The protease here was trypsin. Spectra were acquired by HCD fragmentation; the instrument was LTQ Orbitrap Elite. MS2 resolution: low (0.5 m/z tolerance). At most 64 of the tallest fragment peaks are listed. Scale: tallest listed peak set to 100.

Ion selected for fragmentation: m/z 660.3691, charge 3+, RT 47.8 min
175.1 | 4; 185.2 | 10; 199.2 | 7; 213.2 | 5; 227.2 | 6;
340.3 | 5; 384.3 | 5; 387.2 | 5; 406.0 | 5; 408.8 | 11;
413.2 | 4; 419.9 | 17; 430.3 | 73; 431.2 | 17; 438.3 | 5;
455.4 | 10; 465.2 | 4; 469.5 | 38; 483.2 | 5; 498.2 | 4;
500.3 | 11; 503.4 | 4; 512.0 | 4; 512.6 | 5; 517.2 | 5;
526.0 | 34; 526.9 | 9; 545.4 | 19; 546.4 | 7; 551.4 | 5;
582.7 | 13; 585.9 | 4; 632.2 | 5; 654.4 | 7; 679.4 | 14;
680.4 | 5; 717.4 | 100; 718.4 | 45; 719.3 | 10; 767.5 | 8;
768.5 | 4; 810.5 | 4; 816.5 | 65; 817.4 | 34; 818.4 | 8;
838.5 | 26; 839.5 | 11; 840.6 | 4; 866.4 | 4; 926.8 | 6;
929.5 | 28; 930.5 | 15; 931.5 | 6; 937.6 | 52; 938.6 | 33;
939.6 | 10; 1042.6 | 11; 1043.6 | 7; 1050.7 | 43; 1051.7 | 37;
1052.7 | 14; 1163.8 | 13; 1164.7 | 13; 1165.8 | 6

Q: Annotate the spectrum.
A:
175.1,y1
199.2,b2-NH3
384.3,b8++
408.8,y8++
419.9,b9++
430.3,y4
431.2,y4 13C
469.5,b10++
483.2,b5-NH3
500.3,b5
526.0,b11++
545.4,y5
546.4,y5 13C
582.7,b12++
632.2,b13++
717.4,y7
718.4,y7 13C
767.5,b8
768.5,b8 13C
816.5,y8
817.4,y8 13C
838.5,b9
839.5,b9 13C
929.5,y9
930.5,y9 13C
937.6,b10
938.6,b10 13C
1042.6,y10
1043.6,y10 13C
1050.7,b11
1051.7,b11 13C
1163.8,b12

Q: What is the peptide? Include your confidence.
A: SKGINPGLAVIIVGDDPASR - 99%

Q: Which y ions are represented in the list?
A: y1, y4, y5, y7, y8, y9 and y10.

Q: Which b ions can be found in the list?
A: b5, b8, b9, b10, b11, b12 and b13.

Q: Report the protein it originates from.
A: Bifunctional protein FolD (folD, B8I761, Ruminiclostridium cellulolyticum), residues 28 to 47.

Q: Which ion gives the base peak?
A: The signal at m/z 717.4 is annotated y7: the last 7 residues (GDDPASR), charge 1+.